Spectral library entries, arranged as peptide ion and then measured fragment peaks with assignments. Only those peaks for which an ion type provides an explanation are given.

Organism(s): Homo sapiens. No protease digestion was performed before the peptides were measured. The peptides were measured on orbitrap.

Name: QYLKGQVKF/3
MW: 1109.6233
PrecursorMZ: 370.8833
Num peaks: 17
84.045 204 imm(Q-NH3)
84.081 514 imm(K-NH3)
86.097 999 imm(L/I)
101.072 81 a1
120.081 630 imm(F)
136.076 405 imm(Y)
166.087 232 y1
274.120 159 b2-H2O
285.154 83 GQV internal
294.182 180 y2
345.204 116 y6-NH3^2
364.878 153 parent-H2O^3
387.204 99 b3-H2O
578.332 144 y5
706.428 209 y6
819.511 160 y7
945.555 232 b8
Conf.: 99%

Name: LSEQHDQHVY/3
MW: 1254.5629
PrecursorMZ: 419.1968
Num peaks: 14
101.072 229 imm(Q)
102.056 141 imm(E)
110.072 999 imm(H)
136.076 424 imm(Y)
173.129 389 a2
182.082 313 y1
201.124 342 b2
281.151 219 y2
345.139 115 SEQ internal
381.153 314 QHD internal
399.682 121 y6^2
518.212 137 HDQH internal
798.354 228 y6
1142.493 417 y9
Conf.: 99%

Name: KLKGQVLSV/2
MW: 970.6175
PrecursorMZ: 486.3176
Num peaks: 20
72.082 512 imm(V)
84.082 368 imm(K-NH3)
86.097 730 imm(L/I)
118.087 327 y1
173.129 367 LS-CO internal
186.088 68 GQ internal
187.108 83 y2-H2O
201.124 222 LS internal
205.119 999 y2
242.188 106 b2
285.157 110 GQV internal
327.720 106 b6^2
384.261 59 b7^2
398.241 68 GQVL internal
413.250 65 KGQV internal
427.775 62 b8^2
555.363 114 b5
637.406 163 b6-NH3
654.430 392 b6
767.513 224 b7
Conf.: 98%

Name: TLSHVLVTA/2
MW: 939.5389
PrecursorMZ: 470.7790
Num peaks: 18
72.082 636 imm(V)
74.061 968 a1
86.097 956 imm(L/I)
90.056 317 y1
110.072 615 imm(H)
173.093 206 y2-H2O
187.145 634 a2
191.103 999 y2
225.100 184 SH internal
324.167 222 SHV internal
411.237 143 a4
437.252 254 LSHV internal
439.231 265 b4
510.302 265 a5
520.291 165 b5-H2O
538.300 773 b5
633.378 323 b6-H2O
651.382 562 b6
Conf.: 99%